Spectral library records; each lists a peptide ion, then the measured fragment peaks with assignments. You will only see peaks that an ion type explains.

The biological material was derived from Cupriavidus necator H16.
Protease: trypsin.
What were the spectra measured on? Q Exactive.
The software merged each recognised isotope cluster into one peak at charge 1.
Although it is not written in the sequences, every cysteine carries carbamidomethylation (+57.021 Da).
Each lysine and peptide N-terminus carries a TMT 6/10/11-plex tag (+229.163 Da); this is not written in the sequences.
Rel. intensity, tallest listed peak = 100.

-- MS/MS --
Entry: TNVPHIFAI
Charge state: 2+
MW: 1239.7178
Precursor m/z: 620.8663
# mass/charge	I(rel)	annotation
110.072	19.1	immonium H
120.082	11.6	immonium F
132.103	1.6	y1
169.135	2.3	internal-VP-CO
185.130	1.2	y2-H2O
191.119	4.0	internal-FA-CO
197.130	1.7	internal-VP
203.141	3.1	y2
207.126	17.7	internal-PH-CO
219.114	3.8	internal-FA
230.172	13.7	whole tag
233.166	4.5	internal-IF-CO
235.121	7.3	internal-PH
261.162	3.8	internal-IF
331.220	2.6	b1
417.269	1.1	a2
445.263	19.9	b2
516.337	18.1	a3
544.332	97.6	b3
641.386	16.2	b4
750.451	51.9	a5
778.445	100.0	b5
796.471	1.6	y7
863.535	5.9	a6
891.530	11.2	b6
1010.605	1.8	a7
1038.600	2.6	b7
Probability correct: 99%

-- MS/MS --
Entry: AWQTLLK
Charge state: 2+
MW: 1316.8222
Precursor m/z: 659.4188
# mass/charge	I(rel)	annotation
159.093	10.6	immonium W
230.172	100.0	whole tag
273.214	20.9	a1
301.209	37.7	b1
352.254	15.7	y4^2+
376.278	55.0	y1
459.295	6.5	a2
489.362	18.8	y2
587.353	4.6	a3
602.446	10.3	y3
615.348	20.7	b3
688.397	4.2	a4
703.495	15.9	y4
716.394	16.3	b4
814.526	3.7	y5-NH3
829.481	15.7	b5
831.552	8.3	y5
942.573	6.3	b6
1017.633	11.9	y6
Probability correct: 99%

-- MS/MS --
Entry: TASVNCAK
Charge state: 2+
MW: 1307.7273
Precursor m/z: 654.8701
# mass/charge	I(rel)	annotation
133.044	4.0	immonium C(cam)
230.172	49.0	whole tag
303.225	4.4	a1
331.220	9.3	b1
374.261	2.1	a2
376.278	16.1	y1
402.258	6.2	b2
447.315	6.7	y2
461.295	1.9	a3
489.290	10.2	b3
560.364	3.3	a4
570.346	2.0	b4-H2O
588.357	5.2	b4
607.346	5.6	y3
702.401	6.1	b5
721.390	10.6	y4
820.457	3.9	y5
834.438	2.4	a6
862.430	3.2	b6
933.466	2.5	b7
978.527	6.8	y7
1308.740	100.0	prec
Probability correct: 99%

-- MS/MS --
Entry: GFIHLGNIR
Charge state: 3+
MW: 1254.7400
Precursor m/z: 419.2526
# mass/charge	I(rel)	annotation
110.072	100.0	immonium H
112.088	3.0	immonium R-NH3
120.082	16.0	immonium F
158.094	5.3	y1-NH3
171.114	1.5	internal-LG
172.073	4.2	internal-GN
175.120	17.5	y1
223.157	3.5	internal-IH-CO
230.172	14.6	whole tag
251.152	3.4	internal-IH
259.199	1.5	a1
271.178	4.5	y2-NH3
285.158	6.6	internal-LGN
287.194	13.0	b1
385.221	2.0	y3-NH3
406.268	18.7	a2
434.263	47.4	b2
442.243	2.3	y4-NH3
459.270	27.1	y4
519.352	16.2	a3
547.347	38.7	b3
555.328	2.1	y5-NH3
572.354	28.2	y5
656.414	3.8	a4
684.407	8.4	b4
709.414	8.9	y6
1255.753	4.7	prec
Probability correct: 99%